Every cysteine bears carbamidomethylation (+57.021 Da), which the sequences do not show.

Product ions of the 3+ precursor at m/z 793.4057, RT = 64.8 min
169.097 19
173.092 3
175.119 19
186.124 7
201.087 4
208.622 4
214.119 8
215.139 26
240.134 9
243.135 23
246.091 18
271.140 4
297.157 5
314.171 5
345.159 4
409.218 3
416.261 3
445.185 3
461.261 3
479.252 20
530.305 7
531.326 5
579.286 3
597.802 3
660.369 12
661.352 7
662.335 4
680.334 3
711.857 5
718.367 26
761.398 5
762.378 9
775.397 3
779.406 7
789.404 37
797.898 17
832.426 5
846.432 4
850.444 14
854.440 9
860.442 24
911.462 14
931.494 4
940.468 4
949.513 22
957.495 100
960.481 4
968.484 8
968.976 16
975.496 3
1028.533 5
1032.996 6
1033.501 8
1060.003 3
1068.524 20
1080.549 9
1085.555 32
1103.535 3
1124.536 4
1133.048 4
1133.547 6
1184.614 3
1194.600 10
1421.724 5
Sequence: GPSSIHTVAVMNVGAPAAGMNAAVR
Certainty: 99%
Next best: none in contention
Molecular formula: C100H168N32O31S2
Error: -1.8 ppm
Intensity explained: 68%
Bonds covered: 17 of 24
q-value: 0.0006
Protein match: ATP-dependent 6-phosphofructokinase (PFKM, A0ABI8AH60)
Protein's organism: Felis catus
Fragment assignments:
169.097: int. AP
175.119: y(1)
214.119: a(3)
240.134: int. APA
246.091: int. MN
271.140: int. NVG
297.157: int. GAPA
345.159: int. VMN
409.218: int. HTVA
416.261: y(4)
479.252: y(10) 2+
530.305: y(5)
579.286: b(6)
597.802: b(12) 2+
661.352: y(6)
680.334: b(7)
718.367: y(7)
761.398: b(8)-H2O
779.406: b(8)
789.404: y(8)
832.426: b(9)-H2O
850.444: b(9)
860.442: y(9)
931.494: b(10)-H2O
940.468: y(10)-NH3
949.513: b(10)
957.495: y(10)
960.481: y(20)-NH3 2+
1028.533: y(11)
1068.524: y(12)-NH3
1080.549: b(11)
1085.555: y(12)
1184.614: y(13)
1194.600: b(12)
1421.724: b(15)

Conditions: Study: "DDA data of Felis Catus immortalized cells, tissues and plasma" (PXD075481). Sample source (organism): Felis catus. Sample conditions: material: brain tissue; health: healthy. Protease: trypsin. Spectra were recorded on Q Exactive HF using HCD fragmentation.